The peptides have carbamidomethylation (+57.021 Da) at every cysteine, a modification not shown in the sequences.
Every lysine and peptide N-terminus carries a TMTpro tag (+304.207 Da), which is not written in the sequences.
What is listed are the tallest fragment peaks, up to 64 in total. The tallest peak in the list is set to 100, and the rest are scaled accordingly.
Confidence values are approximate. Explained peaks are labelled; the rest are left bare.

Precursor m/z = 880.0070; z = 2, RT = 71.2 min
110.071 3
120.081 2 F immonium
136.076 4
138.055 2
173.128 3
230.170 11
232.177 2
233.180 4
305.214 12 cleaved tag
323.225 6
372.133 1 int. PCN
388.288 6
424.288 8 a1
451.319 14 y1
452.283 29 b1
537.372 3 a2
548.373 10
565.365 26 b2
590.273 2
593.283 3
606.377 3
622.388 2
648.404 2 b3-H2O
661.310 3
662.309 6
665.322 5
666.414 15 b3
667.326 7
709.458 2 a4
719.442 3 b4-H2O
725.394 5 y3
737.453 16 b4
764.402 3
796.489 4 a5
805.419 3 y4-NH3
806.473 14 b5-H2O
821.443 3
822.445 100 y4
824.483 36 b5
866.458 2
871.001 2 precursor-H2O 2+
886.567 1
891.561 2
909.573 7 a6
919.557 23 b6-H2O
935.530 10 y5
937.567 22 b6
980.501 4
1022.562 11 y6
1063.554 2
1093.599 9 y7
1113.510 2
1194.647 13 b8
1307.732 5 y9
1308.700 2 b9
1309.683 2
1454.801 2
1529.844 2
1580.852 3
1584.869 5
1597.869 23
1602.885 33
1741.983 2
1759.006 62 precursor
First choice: FITASLPCNK (prob. 99%)
Formula: C67[13C]14H133N15[15N]4O21S | Monoisotopic mass: 1757.9995 Da | Precursor error: -0.0 ppm | Explained intensity: 73% | Cleavages seen: 9 of 9 | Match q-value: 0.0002 | Residues whose order the peaks leave open: none

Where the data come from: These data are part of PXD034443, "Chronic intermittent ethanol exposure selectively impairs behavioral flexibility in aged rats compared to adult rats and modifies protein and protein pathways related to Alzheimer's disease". The specimen is from Rattus norvegicus. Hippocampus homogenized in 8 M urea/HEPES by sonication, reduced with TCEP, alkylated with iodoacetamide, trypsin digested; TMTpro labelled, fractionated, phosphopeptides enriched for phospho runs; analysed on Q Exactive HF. The sample: material: hippocampus; time: young adult (8 weeks old at start); tmt mix: ethanol gavage and water gavage rats; fraction: 21. Cleavage enzyme: trypsin. What were the spectra measured on? Q Exactive HF.